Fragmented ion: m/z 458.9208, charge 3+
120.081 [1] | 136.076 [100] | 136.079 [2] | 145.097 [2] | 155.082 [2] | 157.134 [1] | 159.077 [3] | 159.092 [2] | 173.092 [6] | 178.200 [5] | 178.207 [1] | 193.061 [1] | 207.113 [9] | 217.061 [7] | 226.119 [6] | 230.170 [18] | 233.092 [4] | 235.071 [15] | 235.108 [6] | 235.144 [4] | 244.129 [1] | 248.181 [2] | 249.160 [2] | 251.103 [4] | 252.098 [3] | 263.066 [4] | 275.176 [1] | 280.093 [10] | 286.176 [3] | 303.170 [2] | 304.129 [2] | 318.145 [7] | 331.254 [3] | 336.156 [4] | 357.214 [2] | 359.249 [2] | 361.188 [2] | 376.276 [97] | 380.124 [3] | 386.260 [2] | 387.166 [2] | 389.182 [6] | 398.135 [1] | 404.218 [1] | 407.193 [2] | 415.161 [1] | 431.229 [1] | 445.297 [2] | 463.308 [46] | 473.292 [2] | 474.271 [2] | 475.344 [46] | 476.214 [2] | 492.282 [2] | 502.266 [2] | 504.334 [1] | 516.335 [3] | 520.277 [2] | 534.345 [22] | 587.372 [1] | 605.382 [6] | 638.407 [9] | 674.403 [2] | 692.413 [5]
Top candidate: YATALYSAASK(tmt) (99%)
Modified residues: a TMT 6/10/11-plex tag on K11
Backbone bonds with an ion: 9 of 10
Protein: ATP synthase peripheral stalk subunit OSCP, mitochondrial (Atp5po, Q9DB20)
Residues: 41-51
Taxon: Mus musculus
Precursor neutral mass: 1373.741 Da
Residues whose order the peaks leave open: Y1-A2
Interpreted peaks:
376.28 y(1)
463.31 y(2)
534.35 y(3)
605.38 y(4)
692.41 y(5)
235.11 b(2)
336.16 b(3)
407.19 b(4)
520.28 b(5)
359.25 y(1)-NH3
445.30 y(2)-H2O
516.34 y(3)-H2O
587.37 y(4)-H2O
674.40 y(5)-H2O
318.15 b(3)-H2O
389.18 b(4)-H2O
502.27 b(5)-H2O
207.11 a(2)
492.28 a(5)
145.10 int AT-CO
155.08 int AT-H2O
159.08 int SA
173.09 int AT
226.12 int ATA-H2O
233.09 int YS-H2O
244.13 int ATA
251.10 int YS
286.18 int TAL
357.21 int ATAL
136.08 immonium Y
230.17 intact tag

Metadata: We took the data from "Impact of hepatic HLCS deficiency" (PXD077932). Origin (species): Mus musculus. Sample conditions: run type: fraction series; material: liver; genotype: Hlcs floxed; time: 24 h fasted; tmt mix: eGFP-injected control and iCre-injected Hlcs liver knockout; fraction: 1. Digestion protease: trypsin. Mass spectrometer: Orbitrap Fusion Lumos. Fragmentation method: HCD.